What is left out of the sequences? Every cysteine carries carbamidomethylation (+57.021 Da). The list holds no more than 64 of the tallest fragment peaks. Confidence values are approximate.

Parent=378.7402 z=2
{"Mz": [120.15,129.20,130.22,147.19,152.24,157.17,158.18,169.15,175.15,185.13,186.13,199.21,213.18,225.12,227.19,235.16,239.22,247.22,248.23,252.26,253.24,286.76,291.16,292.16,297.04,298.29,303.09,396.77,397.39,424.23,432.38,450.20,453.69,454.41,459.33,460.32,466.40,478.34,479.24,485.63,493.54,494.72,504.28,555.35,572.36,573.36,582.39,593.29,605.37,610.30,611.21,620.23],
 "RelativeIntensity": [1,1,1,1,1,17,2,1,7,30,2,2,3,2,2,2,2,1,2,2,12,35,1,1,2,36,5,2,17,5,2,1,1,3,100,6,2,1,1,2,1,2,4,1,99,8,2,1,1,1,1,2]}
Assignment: ALIVGQR
Confidence in the match: secure
Formula: C33H61N11O9
Theoretical neutral mass: 755.4654 Da
Precursor mass error: +0.6 ppm
Explained intensity: 82%
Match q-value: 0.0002
Peaks accounted for: {"y1 +R": 175.15, "y2 +Q": 303.09, "y4 +VG": 459.33, "y5 +I": 572.36, "y5++": 286.76, "b2 +AL": 185.13, "b3 +I": 298.29, "b4 +V": 397.39, "b5 +G": 454.41, "a2 or y1-H2O": 157.17, "y4 isotope": 460.32, "y5 isotope": 573.36}

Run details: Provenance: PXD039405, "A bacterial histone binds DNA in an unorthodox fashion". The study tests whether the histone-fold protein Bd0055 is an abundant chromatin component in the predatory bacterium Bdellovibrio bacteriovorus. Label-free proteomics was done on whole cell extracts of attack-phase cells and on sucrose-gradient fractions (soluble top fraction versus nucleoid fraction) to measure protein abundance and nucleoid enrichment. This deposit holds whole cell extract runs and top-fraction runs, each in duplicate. Sample details: organism: Bdellovibrio bacteriovorus; material: cells; extract: sucrose gradient top fraction (soluble cytosolic proteins); method: LTQ Orbitrap Velos, CID, 120 min stepped gradient. enzyme=trypsin. For these spectra the fragmentation method was CID. Expect fragment mass errors of up to 0.5 m/z.